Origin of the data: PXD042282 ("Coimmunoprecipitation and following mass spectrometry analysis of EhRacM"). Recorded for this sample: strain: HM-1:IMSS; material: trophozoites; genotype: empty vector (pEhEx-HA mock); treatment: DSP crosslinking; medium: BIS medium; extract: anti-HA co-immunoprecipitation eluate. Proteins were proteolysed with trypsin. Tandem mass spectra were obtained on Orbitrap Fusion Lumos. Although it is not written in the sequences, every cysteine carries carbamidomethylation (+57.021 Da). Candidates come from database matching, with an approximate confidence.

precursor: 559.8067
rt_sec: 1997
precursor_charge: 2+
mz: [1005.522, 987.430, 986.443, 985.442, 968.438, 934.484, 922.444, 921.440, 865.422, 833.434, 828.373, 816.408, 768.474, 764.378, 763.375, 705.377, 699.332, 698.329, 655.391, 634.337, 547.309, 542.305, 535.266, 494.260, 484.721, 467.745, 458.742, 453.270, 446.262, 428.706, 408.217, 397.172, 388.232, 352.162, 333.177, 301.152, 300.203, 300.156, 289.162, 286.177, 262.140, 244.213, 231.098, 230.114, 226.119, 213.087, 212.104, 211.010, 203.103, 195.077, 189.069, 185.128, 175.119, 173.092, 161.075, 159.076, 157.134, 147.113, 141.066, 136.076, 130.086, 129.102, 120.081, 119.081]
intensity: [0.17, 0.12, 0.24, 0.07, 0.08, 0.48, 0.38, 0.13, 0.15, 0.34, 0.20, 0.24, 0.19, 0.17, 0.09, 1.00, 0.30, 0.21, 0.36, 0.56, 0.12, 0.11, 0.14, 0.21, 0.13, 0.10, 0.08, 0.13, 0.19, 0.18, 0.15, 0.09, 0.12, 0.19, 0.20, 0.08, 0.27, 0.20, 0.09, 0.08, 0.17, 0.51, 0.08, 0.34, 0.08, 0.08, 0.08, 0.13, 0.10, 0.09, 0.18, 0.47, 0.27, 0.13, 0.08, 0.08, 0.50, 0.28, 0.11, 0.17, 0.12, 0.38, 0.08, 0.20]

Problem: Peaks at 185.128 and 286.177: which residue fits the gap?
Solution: The peaks are 101.049 apart, matching threonine (T) with residue mass 101.048.

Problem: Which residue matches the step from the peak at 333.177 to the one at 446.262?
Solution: The interval measures 113.085 and matches leucine or isoleucine (L/I), residue mass 113.084.

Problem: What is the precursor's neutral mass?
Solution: Taking the proton mass 1.00728 off the m/z and then multiplying by 2 gives 1117.599 Da.

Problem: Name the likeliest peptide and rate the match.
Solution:
1) LATQASTLADK: confident

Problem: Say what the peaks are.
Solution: y1 = 147.113, y2 = 262.140, y3 = 333.177, y4 = 446.262, y5 = 547.309, y6 = 634.337, y7 = 705.377, y8 = 833.434, y9 = 934.484, y9^2 = 467.745, y10 = 1005.522, b2 = 185.128, b3 = 286.177, y1-H2O = 129.102, y1-NH3 = 130.086, y8-NH3 = 816.408, y8-H2O^2 = 408.217, y9-H2O^2 = 458.742, y10-H2O^2 = 494.260, a2 = 157.134, int AS-H2O = 141.066, int AS = 159.076, int AT = 173.092, int TQ-H2O = 212.104, int TQ = 230.114, int LAD = 300.156, int ATQ = 301.152
Likely co-fragmented peptide: MGTEYM(ox)VNR (2+), giving y1 = 175.119, b2 = 189.069, y2 = 289.162, y3 = 388.232, y4 = 535.266, y5 = 698.329, y8 = 985.442